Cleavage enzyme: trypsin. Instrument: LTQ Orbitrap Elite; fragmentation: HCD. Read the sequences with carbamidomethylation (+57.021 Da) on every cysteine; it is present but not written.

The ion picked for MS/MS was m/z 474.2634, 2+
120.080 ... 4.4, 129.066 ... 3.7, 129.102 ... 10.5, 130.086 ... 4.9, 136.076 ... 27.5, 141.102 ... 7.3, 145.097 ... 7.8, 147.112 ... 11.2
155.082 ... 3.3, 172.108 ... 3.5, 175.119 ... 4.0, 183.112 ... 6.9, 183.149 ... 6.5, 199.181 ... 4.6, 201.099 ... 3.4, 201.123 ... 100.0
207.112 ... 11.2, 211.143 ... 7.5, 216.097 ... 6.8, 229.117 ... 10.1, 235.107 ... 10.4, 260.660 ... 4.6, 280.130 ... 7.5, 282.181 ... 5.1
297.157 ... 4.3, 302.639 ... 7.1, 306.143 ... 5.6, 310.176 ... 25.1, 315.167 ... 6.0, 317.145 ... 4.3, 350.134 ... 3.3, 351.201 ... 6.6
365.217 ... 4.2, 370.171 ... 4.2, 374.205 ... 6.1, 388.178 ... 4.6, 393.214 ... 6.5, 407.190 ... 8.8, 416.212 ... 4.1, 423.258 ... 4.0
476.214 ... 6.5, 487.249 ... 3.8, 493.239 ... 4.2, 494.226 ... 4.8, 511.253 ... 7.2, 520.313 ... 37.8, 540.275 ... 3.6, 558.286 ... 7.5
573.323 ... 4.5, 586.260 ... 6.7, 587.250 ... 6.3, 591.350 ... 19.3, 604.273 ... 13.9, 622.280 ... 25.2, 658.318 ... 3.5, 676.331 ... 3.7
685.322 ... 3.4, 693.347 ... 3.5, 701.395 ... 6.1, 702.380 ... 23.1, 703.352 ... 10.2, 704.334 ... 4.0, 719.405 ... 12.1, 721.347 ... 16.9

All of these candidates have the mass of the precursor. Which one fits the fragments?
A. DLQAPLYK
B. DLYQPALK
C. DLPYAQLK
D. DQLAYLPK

It is A, DLQAPLYK. b and y ions matched in the spectrum: 8 for A, 3 for B, 3 for C and 4 for D.

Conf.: 0.99
Peak annotations:
129.10  y1-H2O
130.09  y1-NH3
136.08  Imm-Y
147.11  y1
183.15  internal PL-CO
201.12  a2
211.14  internal PL
229.12  b2
260.66  y4++
282.18  internal APL
297.16  internal QAP
310.18  y2
374.21  internal PLY
423.26  y3
520.31  y4
591.35  y5
702.38  y6-NH3
719.41  y6